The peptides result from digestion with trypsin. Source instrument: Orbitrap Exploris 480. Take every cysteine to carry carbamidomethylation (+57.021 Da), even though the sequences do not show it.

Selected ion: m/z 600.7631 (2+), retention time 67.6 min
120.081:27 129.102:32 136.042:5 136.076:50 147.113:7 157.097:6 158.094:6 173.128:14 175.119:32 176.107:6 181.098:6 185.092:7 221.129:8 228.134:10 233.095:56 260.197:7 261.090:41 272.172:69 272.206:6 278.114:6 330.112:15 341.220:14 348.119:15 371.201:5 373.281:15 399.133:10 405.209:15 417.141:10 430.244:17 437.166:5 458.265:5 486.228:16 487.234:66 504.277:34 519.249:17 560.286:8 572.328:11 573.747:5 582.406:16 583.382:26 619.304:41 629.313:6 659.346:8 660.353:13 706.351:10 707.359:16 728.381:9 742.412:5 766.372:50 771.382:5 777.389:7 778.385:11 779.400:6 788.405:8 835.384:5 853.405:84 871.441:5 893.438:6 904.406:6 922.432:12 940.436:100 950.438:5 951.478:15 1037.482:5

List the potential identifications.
{"M[+31.9898]PSSFDVTER": "good, 90%"}

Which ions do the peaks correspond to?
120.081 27 imm F
129.102 32 ?
136.042 5 a1
136.076 50 ?
147.113 7 ?
157.097 6 int PS-CO
158.094 6 y1-NH3
173.128 14 ?
175.119 32 y1
176.107 6 ?
181.098 6 ?
185.092 7 int PS
221.129 8 ?
228.134 10 ?
233.095 56 a2
260.197 7 ?
261.090 41 b2
272.172 69 ?
272.206 6 ?
278.114 6 ?
330.112 15 b3-H2O
341.220 14 ?
348.119 15 b3
371.201 5 ?
373.281 15 ?
399.133 10 ?
405.209 15 y3
417.141 10 b4-H2O
430.244 17 ?
437.166 5 int SSFD
458.265 5 ?
486.228 16 ?
487.234 66 ?
504.277 34 y4
519.249 17 y9^2
560.286 8 ?
572.328 11 ?
573.747 5 ?
582.406 16 ?
583.382 26 ?
619.304 41 y5
629.313 6 ?
659.346 8 ?
660.353 13 ?
706.351 10 ?
707.359 16 ?
728.381 9 ?
742.412 5 ?
766.372 50 y6
771.382 5 ?
777.389 7 ?
778.385 11 ?
779.400 6 ?
788.405 8 ?
835.384 5 ?
853.405 84 y7
871.441 5 ?
893.438 6 ?
904.406 6 ?
922.432 12 y8-H2O
940.436 100 y8
950.438 5 ?
951.478 15 ?
1037.482 5 y9